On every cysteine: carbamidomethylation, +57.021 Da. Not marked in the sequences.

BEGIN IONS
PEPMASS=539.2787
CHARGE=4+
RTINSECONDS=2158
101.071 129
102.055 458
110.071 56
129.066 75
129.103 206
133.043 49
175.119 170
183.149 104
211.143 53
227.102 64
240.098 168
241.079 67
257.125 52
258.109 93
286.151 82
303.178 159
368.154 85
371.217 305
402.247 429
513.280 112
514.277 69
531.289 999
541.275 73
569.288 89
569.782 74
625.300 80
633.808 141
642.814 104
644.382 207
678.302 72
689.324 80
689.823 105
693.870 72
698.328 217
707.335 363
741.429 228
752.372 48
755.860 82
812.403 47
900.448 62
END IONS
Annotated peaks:
- y1, 175.119
- y2, 303.178
- y3, 402.247
- y4, 531.289
- y6, 741.429
- y6^2, 371.217
- b2, 258.109
- b10^2, 642.814
- b11^2, 707.335
- b12^2, 755.860
- b13^2, 812.403
- y2-17, 286.151
- y4-18, 513.280
- b2-18, 240.098
- b3-18, 368.154
- b5-17, 625.300
- b6-18, 752.372
- b9-18^2, 569.288
- b9-17^2, 569.782
- b10-18^2, 633.808
- b11-18^2, 698.328
- a1, 102.055
- internal PL-28, 183.149
- internal PL, 211.143
- internal EP, 227.102
- internal QQ, 257.125
- immonium Q, 101.071
Best match: EQQQKQKQEEEPLEVQR
How sure: confident
Molecular formula: C89H148N28O34
Share of listed intensity explained: 81%
Backbone bonds with an ion: 8 of 16
Observed mass: 2153.086 Da

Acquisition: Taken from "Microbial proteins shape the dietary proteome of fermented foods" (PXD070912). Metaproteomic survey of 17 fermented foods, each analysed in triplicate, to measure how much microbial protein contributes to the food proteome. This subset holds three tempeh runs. Sample conditions: material: tempeh; extract: SDS lysate, S-Trap tryptic peptides. Protein digestion was performed with trypsin. Instrument and fragmentation method: Orbitrap Exploris 480, HCD.